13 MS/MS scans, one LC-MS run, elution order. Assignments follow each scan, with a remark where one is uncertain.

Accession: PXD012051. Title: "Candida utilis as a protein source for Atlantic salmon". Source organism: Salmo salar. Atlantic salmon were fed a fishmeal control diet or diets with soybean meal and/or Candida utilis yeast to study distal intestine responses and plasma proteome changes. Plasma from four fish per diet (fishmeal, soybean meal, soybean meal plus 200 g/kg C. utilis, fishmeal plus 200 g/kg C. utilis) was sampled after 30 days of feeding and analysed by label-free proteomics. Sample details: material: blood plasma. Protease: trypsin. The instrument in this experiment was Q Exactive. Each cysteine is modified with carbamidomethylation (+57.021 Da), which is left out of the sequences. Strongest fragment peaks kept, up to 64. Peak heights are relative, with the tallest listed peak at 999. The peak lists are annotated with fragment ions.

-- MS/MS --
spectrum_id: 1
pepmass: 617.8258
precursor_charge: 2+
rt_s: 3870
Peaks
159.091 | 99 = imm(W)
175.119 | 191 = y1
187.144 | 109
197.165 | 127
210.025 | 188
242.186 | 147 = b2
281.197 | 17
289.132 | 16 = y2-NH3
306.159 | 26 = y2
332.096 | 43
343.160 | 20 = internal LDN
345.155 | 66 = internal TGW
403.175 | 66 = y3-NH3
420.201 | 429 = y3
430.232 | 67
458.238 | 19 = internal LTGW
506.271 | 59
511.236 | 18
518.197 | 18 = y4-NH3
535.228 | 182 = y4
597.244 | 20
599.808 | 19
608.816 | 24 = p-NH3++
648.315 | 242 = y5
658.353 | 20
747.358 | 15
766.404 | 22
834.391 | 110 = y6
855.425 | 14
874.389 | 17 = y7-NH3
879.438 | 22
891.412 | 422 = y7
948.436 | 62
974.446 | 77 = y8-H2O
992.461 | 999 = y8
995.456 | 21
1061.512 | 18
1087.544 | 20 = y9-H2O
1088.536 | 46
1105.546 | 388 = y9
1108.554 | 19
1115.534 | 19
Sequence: KLTGWLDNMR via the M+1 peak
ID confidence: 0.99
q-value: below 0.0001

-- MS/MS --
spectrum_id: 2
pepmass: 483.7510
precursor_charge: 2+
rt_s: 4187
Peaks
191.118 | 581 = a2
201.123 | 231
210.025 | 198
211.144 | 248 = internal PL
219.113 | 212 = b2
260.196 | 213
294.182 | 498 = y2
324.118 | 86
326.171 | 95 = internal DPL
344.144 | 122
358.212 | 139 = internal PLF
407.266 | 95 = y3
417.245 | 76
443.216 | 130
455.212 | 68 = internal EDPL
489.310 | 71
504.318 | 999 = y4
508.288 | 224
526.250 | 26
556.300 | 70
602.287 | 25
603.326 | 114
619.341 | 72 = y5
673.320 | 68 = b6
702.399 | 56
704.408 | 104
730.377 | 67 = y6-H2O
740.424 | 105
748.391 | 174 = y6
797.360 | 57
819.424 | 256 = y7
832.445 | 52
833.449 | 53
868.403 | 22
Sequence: FAEDPLFK
ID confidence: 0.99
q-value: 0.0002

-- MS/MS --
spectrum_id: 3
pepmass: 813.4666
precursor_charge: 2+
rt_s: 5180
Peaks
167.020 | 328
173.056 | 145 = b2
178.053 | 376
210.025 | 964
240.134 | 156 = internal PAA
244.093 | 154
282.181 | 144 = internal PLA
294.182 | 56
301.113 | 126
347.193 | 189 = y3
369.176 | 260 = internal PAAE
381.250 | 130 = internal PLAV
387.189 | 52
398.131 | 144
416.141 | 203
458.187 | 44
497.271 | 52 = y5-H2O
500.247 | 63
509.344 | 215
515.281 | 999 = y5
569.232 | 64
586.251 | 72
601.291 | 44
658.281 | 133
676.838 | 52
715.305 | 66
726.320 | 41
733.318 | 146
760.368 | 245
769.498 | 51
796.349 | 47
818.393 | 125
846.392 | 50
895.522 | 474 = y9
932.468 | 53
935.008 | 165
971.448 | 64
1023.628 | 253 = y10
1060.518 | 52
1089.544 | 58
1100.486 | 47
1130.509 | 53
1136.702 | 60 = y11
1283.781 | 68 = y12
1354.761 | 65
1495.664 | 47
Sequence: GDVAFIKPLAVPAAEK
ID confidence: 0.90
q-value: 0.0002

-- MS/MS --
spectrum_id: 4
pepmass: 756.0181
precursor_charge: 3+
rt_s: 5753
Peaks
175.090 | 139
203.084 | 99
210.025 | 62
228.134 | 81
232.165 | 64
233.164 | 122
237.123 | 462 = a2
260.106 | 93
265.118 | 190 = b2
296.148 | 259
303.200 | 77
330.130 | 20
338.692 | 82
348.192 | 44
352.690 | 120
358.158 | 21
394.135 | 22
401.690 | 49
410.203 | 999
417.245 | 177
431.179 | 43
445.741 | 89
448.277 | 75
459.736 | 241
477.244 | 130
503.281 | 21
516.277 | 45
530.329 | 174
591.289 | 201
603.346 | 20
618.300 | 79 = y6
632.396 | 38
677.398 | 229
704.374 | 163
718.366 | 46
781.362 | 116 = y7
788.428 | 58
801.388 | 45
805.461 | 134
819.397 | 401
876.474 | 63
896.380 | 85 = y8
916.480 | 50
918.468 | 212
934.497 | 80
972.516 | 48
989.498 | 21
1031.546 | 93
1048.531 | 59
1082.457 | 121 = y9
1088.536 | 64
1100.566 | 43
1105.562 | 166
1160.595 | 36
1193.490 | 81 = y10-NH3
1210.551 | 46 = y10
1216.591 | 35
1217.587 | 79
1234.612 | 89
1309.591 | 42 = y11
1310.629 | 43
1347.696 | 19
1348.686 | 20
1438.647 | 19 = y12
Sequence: TYFITAEEVQWDYGGYGHK via the M+2 peak
ID confidence: 0.90
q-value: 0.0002

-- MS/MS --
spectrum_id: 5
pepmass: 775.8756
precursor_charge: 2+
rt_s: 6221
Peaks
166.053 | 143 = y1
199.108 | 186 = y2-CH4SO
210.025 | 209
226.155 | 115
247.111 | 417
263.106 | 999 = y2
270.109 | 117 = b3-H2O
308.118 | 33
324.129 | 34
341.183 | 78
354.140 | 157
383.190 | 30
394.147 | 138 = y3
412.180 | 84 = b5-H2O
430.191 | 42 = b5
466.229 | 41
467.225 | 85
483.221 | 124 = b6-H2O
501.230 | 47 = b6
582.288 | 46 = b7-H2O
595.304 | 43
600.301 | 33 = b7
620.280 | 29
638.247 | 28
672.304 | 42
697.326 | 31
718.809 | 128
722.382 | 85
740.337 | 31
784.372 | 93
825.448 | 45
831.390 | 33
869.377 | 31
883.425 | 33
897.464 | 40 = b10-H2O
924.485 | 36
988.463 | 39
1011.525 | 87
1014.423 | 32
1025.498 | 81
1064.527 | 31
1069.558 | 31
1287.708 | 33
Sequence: GTEAAAVTTIEIMPM(+15.99)
ID confidence: 0.75
Next best: GTEAAAVTTIEIM(+15.99)PM, 0.15

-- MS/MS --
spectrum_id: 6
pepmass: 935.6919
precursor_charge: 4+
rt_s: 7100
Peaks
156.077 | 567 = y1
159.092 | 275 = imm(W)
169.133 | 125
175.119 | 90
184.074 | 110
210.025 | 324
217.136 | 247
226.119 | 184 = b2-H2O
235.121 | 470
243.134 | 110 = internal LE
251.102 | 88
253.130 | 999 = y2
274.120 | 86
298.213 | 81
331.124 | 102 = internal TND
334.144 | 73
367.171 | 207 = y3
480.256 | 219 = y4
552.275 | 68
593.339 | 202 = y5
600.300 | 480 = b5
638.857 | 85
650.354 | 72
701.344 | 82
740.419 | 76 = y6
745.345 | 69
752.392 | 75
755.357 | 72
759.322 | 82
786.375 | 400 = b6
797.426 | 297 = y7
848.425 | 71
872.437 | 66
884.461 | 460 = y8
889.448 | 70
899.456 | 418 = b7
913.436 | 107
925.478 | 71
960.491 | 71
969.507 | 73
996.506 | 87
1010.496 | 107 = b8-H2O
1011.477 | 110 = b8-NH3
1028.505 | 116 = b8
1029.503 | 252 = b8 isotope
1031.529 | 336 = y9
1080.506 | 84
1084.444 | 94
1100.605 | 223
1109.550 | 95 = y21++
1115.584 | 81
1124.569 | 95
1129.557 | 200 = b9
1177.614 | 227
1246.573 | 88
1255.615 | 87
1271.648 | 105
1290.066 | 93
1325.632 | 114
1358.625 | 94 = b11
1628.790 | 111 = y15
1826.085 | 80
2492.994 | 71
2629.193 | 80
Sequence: KDQEVWLETNDYN(+0.98)GMTGKPEGNSLFSGFLLNPH via the M+1 peak
ID confidence: 0.80
Next best: KDQEVWLETNDYNGMTGKPEGNSLFSGFLLNPH via the M+2 peak, 0.05

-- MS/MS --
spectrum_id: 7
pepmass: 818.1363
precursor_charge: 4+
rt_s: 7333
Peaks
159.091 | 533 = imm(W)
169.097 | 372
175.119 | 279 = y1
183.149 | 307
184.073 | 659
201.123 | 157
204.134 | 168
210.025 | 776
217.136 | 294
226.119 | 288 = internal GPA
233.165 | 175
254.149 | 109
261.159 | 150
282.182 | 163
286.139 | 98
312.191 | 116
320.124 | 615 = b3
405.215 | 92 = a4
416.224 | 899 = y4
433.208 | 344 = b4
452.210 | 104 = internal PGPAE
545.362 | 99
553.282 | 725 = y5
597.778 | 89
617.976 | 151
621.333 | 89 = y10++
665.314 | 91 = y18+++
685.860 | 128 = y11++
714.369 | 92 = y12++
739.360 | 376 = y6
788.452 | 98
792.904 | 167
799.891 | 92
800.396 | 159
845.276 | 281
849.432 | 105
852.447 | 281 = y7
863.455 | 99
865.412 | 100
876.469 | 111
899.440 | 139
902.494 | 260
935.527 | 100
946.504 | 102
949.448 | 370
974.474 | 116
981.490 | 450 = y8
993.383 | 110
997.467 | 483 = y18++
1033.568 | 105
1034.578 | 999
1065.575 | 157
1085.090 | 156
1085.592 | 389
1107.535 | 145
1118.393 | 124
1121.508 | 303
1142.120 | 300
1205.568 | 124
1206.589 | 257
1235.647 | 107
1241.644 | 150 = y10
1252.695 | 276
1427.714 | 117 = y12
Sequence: GDFLISEVNADNPGPAEDGEFIELWHPSGR via the M+1 peak
ID confidence: 0.85
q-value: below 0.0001

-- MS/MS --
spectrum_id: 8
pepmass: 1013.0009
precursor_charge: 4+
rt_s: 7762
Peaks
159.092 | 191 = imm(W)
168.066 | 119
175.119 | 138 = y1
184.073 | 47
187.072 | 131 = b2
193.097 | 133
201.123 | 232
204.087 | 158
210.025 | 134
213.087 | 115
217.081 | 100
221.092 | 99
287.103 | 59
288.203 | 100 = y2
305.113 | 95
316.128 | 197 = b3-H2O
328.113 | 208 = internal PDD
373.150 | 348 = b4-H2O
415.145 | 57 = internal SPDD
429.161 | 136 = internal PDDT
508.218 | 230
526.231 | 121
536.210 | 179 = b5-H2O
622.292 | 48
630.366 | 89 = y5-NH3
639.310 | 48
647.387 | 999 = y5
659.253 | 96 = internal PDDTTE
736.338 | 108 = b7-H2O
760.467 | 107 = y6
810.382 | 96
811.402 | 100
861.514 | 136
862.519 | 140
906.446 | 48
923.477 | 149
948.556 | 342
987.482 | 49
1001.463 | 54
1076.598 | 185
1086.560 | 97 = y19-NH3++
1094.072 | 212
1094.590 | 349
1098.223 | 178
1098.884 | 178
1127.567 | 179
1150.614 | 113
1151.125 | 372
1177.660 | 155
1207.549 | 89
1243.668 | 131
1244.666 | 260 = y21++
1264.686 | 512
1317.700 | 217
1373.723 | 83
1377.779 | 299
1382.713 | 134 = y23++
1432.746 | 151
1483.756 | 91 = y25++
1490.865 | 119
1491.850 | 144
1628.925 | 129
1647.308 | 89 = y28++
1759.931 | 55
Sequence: EGFGYLSPDDTTEFWLGNEKM(+15.99)HLLSTQSSIPYVLR via the M+2 peak
ID confidence: 0.75
Next best: EGFGYLSPDDTTEFW(+15.99)LGNEKMHLLSTQSSIPYVLR via the M+2 peak, 0.10; EGFGYLSPDDTTEFWLGNEKMH(+15.99)LLSTQSSIPYVLR via the M+2 peak, 0.05

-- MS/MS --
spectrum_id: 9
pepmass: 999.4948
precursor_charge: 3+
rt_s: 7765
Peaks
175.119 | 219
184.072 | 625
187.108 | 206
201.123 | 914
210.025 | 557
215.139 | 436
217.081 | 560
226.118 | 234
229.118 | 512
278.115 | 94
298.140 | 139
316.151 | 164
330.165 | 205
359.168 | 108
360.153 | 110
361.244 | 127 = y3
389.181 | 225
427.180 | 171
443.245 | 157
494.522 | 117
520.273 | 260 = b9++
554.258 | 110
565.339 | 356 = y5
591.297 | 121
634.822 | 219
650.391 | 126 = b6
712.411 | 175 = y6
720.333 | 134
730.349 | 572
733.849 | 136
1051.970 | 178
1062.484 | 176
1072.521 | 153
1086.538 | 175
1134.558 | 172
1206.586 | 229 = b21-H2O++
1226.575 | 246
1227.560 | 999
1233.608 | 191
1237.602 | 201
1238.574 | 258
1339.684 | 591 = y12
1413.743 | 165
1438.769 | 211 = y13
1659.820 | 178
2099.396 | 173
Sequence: KHGITIM(+15.99)NQIDECVGNLDDLFGFLTK via the M+2 peak
ID confidence: 0.80
Next best: KHGITIM(+15.99)N(+0.98)QIDECVGNLDDLFGFLTK via the M+1 peak, 0.05

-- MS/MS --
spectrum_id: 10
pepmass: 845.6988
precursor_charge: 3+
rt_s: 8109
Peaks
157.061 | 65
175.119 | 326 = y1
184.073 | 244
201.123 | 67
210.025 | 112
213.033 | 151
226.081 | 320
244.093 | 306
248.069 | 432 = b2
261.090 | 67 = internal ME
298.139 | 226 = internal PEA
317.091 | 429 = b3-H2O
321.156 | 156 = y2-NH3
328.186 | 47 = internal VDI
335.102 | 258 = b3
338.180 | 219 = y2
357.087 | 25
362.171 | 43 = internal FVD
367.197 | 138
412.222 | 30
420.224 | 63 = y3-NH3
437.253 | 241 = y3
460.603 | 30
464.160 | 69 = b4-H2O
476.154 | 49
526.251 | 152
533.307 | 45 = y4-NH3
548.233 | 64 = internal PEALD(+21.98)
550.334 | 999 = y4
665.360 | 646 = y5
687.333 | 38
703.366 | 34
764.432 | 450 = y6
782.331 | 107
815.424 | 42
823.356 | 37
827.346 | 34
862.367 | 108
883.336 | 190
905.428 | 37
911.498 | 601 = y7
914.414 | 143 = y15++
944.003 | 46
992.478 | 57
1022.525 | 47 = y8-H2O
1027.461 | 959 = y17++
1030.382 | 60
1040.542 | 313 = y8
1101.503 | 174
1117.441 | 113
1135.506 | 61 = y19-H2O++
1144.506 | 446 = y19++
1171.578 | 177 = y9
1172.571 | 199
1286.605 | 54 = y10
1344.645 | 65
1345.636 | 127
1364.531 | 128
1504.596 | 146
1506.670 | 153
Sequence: SCSFPEALDYGDMEFVDIVYR, carrying a sodium ion in place of a proton (+21.982 Da) at an undetermined site
ID confidence: 0.90

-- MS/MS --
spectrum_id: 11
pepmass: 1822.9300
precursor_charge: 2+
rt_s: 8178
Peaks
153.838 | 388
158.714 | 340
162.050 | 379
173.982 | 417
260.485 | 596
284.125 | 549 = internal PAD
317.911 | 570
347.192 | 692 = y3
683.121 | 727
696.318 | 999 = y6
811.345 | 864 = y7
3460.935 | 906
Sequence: LVKPLPADKFNTVFGEWILIEAFSDDEGYAEK via the M+3 peak
ID confidence: 0.55

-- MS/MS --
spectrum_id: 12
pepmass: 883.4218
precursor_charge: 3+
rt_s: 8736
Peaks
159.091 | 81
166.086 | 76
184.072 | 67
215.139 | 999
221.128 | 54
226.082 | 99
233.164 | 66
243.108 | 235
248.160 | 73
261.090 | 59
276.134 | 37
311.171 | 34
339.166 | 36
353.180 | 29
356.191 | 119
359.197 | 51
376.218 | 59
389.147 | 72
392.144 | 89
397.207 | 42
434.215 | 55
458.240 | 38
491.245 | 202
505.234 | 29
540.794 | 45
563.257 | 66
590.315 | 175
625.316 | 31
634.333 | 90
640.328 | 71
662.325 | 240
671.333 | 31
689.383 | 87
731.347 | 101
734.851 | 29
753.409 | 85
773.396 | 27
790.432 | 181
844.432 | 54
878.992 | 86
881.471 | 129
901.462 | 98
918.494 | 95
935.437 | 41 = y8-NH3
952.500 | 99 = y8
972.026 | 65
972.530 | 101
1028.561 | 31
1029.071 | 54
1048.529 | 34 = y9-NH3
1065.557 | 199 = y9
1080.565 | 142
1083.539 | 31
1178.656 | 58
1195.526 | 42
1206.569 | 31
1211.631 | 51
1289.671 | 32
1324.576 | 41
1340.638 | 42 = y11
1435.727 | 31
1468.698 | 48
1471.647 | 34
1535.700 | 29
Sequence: LLDFIDEDSFICDIANVKQENK + a sodium ion in place of a proton (+21.982 Da) (site open)
ID confidence: 0.40

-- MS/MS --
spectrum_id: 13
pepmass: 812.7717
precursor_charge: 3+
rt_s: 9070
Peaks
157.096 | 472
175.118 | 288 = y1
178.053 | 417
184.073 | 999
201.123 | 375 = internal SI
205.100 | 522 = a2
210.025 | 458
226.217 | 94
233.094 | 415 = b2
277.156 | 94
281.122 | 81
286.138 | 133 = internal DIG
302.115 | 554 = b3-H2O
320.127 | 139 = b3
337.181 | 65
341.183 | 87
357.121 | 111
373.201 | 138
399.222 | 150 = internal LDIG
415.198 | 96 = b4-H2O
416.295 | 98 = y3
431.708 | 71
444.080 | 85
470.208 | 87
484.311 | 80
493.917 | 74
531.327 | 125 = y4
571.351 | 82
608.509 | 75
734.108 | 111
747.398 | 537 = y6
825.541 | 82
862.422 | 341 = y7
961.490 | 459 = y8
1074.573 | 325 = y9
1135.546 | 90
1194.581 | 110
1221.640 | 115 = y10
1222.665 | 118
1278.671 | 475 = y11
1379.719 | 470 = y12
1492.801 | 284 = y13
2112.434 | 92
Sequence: TMSILDIGLLTGFIVDTDDLKR
ID confidence: 0.99
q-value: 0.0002